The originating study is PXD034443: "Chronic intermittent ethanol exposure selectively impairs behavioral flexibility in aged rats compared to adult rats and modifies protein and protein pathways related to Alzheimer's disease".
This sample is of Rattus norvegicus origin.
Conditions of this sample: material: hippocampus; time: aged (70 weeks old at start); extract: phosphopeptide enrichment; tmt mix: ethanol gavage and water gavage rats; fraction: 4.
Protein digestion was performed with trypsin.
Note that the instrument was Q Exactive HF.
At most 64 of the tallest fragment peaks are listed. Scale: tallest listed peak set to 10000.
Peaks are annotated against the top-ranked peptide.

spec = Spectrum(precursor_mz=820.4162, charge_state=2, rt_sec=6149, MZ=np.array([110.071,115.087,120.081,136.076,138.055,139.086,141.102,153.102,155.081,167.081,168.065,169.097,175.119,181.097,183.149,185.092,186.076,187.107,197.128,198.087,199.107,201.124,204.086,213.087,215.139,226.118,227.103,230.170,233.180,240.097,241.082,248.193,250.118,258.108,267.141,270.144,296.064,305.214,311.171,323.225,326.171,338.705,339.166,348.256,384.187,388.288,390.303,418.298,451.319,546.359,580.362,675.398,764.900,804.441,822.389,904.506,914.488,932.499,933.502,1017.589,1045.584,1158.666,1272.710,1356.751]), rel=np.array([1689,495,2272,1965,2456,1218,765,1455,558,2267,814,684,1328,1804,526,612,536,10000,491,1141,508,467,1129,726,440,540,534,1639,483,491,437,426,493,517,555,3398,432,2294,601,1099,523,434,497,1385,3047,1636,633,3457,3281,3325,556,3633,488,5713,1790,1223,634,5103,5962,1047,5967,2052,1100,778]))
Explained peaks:
- y2, 187.107
- b1, 418.298
- b2, 546.359
- b3, 675.398
- b4, 804.441
- b5, 932.499
- b6, 1045.584
- b7, 1158.666
- b8, 1272.710
- y2-H2O, 169.097
- y3-H3PO4, 270.144
- y4-H3PO4, 384.187
- b5-H2O, 914.488
- a1, 390.303
- a5, 904.506
- a6, 1017.589
- internal QE-H2O, 240.097
- internal QE, 258.108
- internal NT[Phospho], 296.064
- cleaved tag, 305.214
- b5 M+1, 933.502
Interpretation: [TMTpro]-LQEEQLLNT[Phospho]PA
Confidence: almost certain, 99%
Modifications: a TMTpro tag on the N-terminus and phosphorylation on T9
Elemental formula: C62[13C]7H116N15[15N]2O26P
Monoisotopic mass: 1638.8191 Da
Mass error: -0.7 ppm
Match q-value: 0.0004
From protein: Xaa-Arg dipeptidase (Pm20d2, D4AAB5)
Protein positions: 421-431
Species: Rattus norvegicus
Precursor neutral mass: 1638.818 Da